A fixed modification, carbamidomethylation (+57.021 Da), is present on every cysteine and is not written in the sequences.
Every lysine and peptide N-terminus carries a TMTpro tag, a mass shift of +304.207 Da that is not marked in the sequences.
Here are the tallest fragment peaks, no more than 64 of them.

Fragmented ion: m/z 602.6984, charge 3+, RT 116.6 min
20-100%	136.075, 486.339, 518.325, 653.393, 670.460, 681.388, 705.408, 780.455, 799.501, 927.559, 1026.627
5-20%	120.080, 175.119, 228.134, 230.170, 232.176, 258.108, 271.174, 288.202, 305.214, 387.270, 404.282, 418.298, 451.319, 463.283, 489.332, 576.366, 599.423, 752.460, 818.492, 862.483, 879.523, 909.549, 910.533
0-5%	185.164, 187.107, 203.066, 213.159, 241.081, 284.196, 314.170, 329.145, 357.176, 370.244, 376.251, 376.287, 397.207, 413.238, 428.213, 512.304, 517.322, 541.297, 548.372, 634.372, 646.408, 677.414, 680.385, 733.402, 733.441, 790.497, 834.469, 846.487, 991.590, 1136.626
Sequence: VNYVVQEAIVVIR
Estimated confidence: confident
Mods: only the fixed ones | Matched intensity: 76% | Backbone bonds with an ion: 12 of 12 | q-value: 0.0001 | From protein: AP-2 complex subunit beta (Ap2b1, Q9DBG3) | Measured neutral mass: 1805.073 Da
Peak labels: y1 = 175.119, y2 = 288.202, y3 = 387.270, y4 = 486.339, y5 = 599.423, y6 = 670.460, y7 = 799.501, y8 = 927.559, y9 = 1026.627, b1 = 404.282, b2 = 518.325, b3 = 681.388, b4 = 780.455, b5 = 879.523, b7 = 1136.626, y2-NH3 = 271.174, y3-NH3 = 370.244, y8-H2O = 909.549, y8-NH3 = 910.533, a1 = 376.287, a3 = 653.393, a4 = 752.460, internal-IV-CO = 185.164, internal-IV = 213.159, internal-VQ = 228.134, internal-QE = 258.108, internal-AIV = 284.196, internal-EAI = 314.170, internal-QEA = 329.145, internal-VQE = 357.176, internal-EAIV = 413.238, internal-VQEA = 428.213, imm. Y = 136.075, intact tag = 305.214

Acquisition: The material is from Mus musculus. enzyme=trypsin. Spectrometer: Orbitrap Fusion Lumos.